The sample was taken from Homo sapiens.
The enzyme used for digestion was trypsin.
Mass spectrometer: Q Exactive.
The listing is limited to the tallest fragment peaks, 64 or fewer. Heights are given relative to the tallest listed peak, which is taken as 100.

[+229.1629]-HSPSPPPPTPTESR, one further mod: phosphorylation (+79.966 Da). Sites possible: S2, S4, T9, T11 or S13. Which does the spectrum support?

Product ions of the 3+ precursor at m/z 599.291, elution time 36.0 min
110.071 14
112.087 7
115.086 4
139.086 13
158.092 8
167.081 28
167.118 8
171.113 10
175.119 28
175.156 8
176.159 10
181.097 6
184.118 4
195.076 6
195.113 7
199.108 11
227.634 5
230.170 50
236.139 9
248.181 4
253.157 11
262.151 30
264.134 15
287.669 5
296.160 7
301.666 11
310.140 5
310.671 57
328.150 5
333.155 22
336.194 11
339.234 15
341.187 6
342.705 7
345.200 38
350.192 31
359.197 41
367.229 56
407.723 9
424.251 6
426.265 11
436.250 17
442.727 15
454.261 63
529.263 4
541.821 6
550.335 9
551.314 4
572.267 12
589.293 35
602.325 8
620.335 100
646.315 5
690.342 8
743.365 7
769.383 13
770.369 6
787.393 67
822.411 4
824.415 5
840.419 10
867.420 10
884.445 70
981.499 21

Site assignment: S4 ([+229.1629]-HSPS[+79.9663]PPPPTPTESR). Fits S4, not S2: b2(2+) at 227.634, b2 at 454.261 and b3 at 551.314. The site that agrees with y7 at 787.393, y8 at 884.445 and y9 at 981.499 is S4 and not T9. Modification at S4 explains y5 at 589.293, y7 at 787.393 and y8 at 884.445; modification at T11 does not.

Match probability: 0.99
Peak annotations: {"b4-H3PO4": 620.335, "y8": 884.445, "y7": 787.393, "b2": 454.261, "b4-H3PO4(2+)": 310.671, "b1": 367.229, "whole tag": 230.170, "b5-H3PO4(2+)": 359.197, "y5": 589.293, "y2": 262.151, "y1": 175.119, "y9": 981.499, "b2-H2O": 436.250, "a1": 339.234, "y8(2+)": 442.727, "imm. H": 110.071, "y7-H2O": 769.383, "y5-NH3": 572.267, "a2": 426.265, "int PT": 199.108, "y8-NH3": 867.420, "int PT-CO": 171.113, "b6-H3PO4(2+)": 407.723, "y6": 690.342, "int PP-CO": 167.118, "y1-NH3": 158.092, "int PP": 195.113, "int PPT": 296.160, "imm. R-NH3": 112.087, "int PT-H2O": 181.097, "y7-NH3": 770.369, "int PTE": 328.150, "b2(2+)": 227.634, "int PTE-H2O": 310.140, "b3": 551.314, "b1(2+)": 184.118}